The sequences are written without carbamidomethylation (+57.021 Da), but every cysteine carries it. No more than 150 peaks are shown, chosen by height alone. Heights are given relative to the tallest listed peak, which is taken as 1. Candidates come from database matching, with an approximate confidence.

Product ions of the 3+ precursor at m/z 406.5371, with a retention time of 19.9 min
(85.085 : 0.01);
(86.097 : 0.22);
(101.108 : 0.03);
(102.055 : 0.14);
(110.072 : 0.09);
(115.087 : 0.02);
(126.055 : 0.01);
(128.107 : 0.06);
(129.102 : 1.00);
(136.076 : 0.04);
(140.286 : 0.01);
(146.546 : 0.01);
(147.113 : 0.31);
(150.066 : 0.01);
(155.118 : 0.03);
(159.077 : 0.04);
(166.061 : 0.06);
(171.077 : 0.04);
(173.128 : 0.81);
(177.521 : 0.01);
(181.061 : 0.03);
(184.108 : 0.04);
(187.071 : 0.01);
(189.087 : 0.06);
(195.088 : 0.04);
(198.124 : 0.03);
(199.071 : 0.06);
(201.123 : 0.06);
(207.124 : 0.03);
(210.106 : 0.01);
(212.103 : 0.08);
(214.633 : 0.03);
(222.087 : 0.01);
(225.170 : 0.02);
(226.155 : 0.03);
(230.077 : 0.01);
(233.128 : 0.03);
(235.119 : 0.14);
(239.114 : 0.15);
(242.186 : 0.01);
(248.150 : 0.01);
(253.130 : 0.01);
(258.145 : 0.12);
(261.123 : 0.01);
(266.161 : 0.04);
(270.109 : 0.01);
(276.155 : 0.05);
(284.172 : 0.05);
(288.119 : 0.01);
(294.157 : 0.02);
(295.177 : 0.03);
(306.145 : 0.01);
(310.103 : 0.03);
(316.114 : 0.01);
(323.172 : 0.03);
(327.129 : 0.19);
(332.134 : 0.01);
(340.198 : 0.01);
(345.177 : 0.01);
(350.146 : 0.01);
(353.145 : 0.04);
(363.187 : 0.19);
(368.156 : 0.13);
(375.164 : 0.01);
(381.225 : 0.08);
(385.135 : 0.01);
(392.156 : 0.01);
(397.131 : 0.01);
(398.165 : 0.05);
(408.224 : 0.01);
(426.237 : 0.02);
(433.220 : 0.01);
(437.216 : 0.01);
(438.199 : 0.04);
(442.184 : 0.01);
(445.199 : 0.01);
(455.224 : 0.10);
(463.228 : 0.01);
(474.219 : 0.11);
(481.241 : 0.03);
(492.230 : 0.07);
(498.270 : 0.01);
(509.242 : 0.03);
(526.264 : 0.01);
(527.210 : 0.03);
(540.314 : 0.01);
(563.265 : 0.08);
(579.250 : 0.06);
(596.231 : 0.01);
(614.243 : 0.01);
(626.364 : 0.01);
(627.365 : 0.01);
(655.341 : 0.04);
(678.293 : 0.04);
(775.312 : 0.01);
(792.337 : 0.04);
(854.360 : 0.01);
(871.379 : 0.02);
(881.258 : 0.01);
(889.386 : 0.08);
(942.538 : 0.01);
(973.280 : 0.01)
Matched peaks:
147.11: y1
276.16: y2
363.19: y3
492.23: y4
563.27: y5
678.29: y6
792.34: y7
889.39: y8
445.20: y8^2
509.24: y9^2
201.12: b2
540.31: b5
655.34: b6
129.10: y1-H2O
258.15: y2-H2O
345.18: y3-H2O
474.22: y4-H2O
775.31: y7-NH3
871.38: y8-H2O
173.13: a2
270.11: int(AES-H2O)
288.12: int(AES)
316.11: int(DAE)
327.13: int(PND)
340.20: int(KPN)
398.17: int(PNDA)
455.22: int(KPND)
527.21: int(PNDAE)
614.24: int(PNDAES)
86.10: immonium L/I
101.11: immonium K
102.06: immonium E
Potential peptides:
1. SLKPNDAESEK (0.99)
Mods: none
Precursor mass error: -3.3 ppm
Intensity explained: 65%
Bond coverage: 9 of 10
Taxon: Saccharomyces cerevisiae
Neutral mass: 1216.589 Da
Peptide ends: one end was not made by the enzyme

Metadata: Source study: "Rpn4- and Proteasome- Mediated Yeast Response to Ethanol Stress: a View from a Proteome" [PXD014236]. The sample under study is from Saccharomyces cerevisiae. Sample conditions: medium: YPD. Proteolysis was carried out with trypsin. The mass spectrometer used for acquisition was Q Exactive HF.